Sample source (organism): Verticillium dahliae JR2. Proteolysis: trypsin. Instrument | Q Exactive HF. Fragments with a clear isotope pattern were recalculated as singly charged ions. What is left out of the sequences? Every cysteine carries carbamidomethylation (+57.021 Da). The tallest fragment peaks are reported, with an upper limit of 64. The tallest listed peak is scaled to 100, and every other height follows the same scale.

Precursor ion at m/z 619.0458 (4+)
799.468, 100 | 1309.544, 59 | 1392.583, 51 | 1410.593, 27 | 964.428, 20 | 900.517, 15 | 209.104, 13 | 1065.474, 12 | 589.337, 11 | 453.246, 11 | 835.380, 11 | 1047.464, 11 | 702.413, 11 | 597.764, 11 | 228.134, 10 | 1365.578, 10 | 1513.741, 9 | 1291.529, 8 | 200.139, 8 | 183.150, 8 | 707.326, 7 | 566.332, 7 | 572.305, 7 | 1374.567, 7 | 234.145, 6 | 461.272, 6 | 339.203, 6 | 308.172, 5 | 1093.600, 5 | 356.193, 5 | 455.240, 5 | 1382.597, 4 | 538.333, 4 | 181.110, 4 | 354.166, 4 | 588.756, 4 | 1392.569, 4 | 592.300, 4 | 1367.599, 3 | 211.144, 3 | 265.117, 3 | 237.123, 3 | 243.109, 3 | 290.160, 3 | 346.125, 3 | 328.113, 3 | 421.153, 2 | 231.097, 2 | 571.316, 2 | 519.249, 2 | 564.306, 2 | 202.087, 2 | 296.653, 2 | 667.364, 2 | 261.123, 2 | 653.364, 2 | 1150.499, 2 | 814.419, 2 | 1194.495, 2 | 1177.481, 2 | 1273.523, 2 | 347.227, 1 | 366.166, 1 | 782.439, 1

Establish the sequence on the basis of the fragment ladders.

From precursor m/z 619.0458 and charge 4+, the neutral mass comes to 2472.154 Da.

Stepping through the y ions from the C-terminus, beginning from water plus a proton (19.018):
y2 234.145: +215.127 = a gap consistent with K + S
y3 347.227: +113.082 = L/I
y4 461.272: +114.045 = N
y5 589.337: +128.065 = Q
y6 702.413: +113.076 = L/I
y7 799.468: +97.055 = P
y8 900.517: +101.049 = T
Subtracting the last y ion from MH+: 1572.64 = residues not identified by this step

We read the b series from the N-terminus, starting from a proton (1.007):
b2 209.104: +208.097 = a gap consistent with A + H
b3 308.172: +99.068 = V
b4 455.240: +147.068 = F
b5 592.300: +137.060 = H
b6 707.326: +115.026 = D
b7 835.380: +128.054 = Q
b8 964.428: +129.048 = E
b9 1065.474: +101.046 = T
b11 1309.544: +244.070 = a gap consistent with D + E, or M(+15.99) + P
b12 1410.593: +101.049 = T

b 1410.593 plus y 900.517 differs from the neutral mass plus two protons by 163.06 = Y

These steps get as far as {208.097}VFHDQET{244.070}TYTPLQNL{215.127}, leaving the gaps open. Read L as L or I.

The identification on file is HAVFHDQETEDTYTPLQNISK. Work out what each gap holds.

The gap of 208.097 is HA, calculated 208.096.
The gap of 244.070 is ED, calculated 244.070.
The gap of 215.127 is SK, calculated 215.127.
Whole peptide: calculated 2472.156 Da, measured 2472.154.

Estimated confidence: near certain
Fragment assignments:
| m/z | ion |
|---|---|
| 181.110 | a2 |
| 183.150 | internal PL-CO |
| 200.139 | internal NI-CO |
| 209.104 | b2 |
| 211.144 | internal PL |
| 228.134 | internal NI |
| 231.097 | internal ET |
| 234.145 | y2 |
| 237.123 | internal TY-CO |
| 243.109 | internal QN |
| 265.117 | internal TY |
| 290.160 | b3-H2O |
| 296.653 | b5 2+ |
| 308.172 | b3 |
| 328.113 | internal TED-H2O |
| 339.203 | internal PLQ |
| 346.125 | internal TED |
| 347.227 | y3 |
| 354.166 | b6 2+ |
| 356.193 | internal LQN |
| 366.166 | internal TYT |
| 453.246 | internal PLQN |
| 455.240 | b4 |
| 461.272 | y4 |
| 564.306 | a5 |
| 566.332 | internal PLQNI |
| 571.316 | y5-H2O |
| 572.305 | y5-NH3 |
| 588.756 | b10-H2O 2+ |
| 589.337 | y5 |
| 592.300 | b5 |
| 597.764 | b10 2+ |
| 653.364 | internal PLQNIS |
| 702.413 | y6 |
| 707.326 | b6 |
| 782.439 | y7-NH3 |
| 799.468 | y7 |
| 835.380 | b7 |
| 900.517 | y8 |
| 964.428 | b8 |
| 1047.464 | b9-H2O |
| 1065.474 | b9 |
| 1177.481 | b10-NH3 |
| 1291.529 | b11-H2O |
| 1309.544 | b11 |
| 1382.597 | a12 |
| 1392.583 | b12-H2O |
| 1410.593 | b12 |